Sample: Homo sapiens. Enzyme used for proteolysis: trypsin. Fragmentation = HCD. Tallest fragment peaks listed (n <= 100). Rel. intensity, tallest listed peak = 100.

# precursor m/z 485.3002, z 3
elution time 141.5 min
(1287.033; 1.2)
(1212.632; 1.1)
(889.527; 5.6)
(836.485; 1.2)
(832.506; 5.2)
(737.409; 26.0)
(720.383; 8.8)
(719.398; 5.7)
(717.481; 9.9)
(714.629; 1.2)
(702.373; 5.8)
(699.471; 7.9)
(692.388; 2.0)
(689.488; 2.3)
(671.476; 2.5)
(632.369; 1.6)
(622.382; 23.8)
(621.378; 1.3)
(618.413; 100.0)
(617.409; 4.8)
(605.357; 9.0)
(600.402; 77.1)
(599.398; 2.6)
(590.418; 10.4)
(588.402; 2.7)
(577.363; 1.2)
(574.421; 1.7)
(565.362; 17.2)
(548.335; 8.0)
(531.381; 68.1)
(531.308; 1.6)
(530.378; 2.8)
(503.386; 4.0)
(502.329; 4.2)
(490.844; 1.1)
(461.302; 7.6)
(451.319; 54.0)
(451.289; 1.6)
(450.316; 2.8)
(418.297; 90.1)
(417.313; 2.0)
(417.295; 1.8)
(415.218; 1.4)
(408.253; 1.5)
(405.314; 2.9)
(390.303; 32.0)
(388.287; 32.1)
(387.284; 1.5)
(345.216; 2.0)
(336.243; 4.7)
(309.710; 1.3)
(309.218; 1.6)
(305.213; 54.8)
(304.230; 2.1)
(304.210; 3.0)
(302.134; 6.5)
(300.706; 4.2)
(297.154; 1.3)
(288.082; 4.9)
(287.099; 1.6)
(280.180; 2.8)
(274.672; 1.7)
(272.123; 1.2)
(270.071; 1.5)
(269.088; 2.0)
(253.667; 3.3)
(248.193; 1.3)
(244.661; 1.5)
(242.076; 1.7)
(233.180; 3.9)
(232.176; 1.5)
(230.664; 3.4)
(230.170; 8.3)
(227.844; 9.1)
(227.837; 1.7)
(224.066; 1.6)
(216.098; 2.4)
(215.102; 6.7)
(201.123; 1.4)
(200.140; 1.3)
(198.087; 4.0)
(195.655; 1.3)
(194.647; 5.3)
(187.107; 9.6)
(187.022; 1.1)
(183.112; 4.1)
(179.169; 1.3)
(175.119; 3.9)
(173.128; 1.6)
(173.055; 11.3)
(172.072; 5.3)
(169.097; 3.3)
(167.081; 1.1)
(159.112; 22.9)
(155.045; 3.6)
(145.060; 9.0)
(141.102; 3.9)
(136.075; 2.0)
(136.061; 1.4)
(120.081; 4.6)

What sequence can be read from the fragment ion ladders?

Precursor (3+) at m/z 485.3002: neutral mass 1452.879 Da.

y series read C-terminus first; origin at water plus a proton (19.018):
y1 451.319: +432.301 = K(+304.21)
y2 565.362: +114.043 = N
y3 622.382: +57.020 = G
y4 737.409: +115.027 = D
y5 836.485: +99.076 = V
Gap between the last y ion and the whole peptide (MH+): 617.40 = a gap, left open

b series | from N-terminus | start H+ (1.007):
b1 418.297: +417.290 = L/I with the terminal +304.21
b2 531.381: +113.084 = L/I
b3 618.413: +87.032 = S
b4 717.481: +99.068 = V
b5 832.506: +115.025 = D
b6 889.527: +57.021 = G
From the final b ion to the full peptide (MH+, water subtracted): 546.35 = a gap that could be K(+304.21) + N

We match the spectrum to [TMTpro]-ILSVDGNK[TMTpro], calculated mass 1452.880 Da. These steps cannot tell L from I.

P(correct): 0.99
Annotation:
internal DG-CO 145.060
internal SV-CO 159.112
internal SV-H2O 169.097
internal GN 172.072
internal DG 173.055
internal LS-CO 173.128
internal LS-H2O 183.112
internal SV 187.107
internal LS 201.123
internal VD 215.102
internal VDG 272.123
y2-NH3^2 274.672
internal DGN 287.099
internal SVD 302.134
intact tag 305.213
a1 390.303
internal LSVD 415.218
b1 418.297
y1 451.319
a2 503.386
b2 531.381
y2-NH3 548.335
y2 565.362
a3 590.418
b3-H2O 600.402
y3-NH3 605.357
b3 618.413
y3 622.382
a4 689.488
b4-H2O 699.471
b4 717.481
y4-H2O 719.398
y4-NH3 720.383
y4 737.409
b5 832.506
y5 836.485
b6 889.527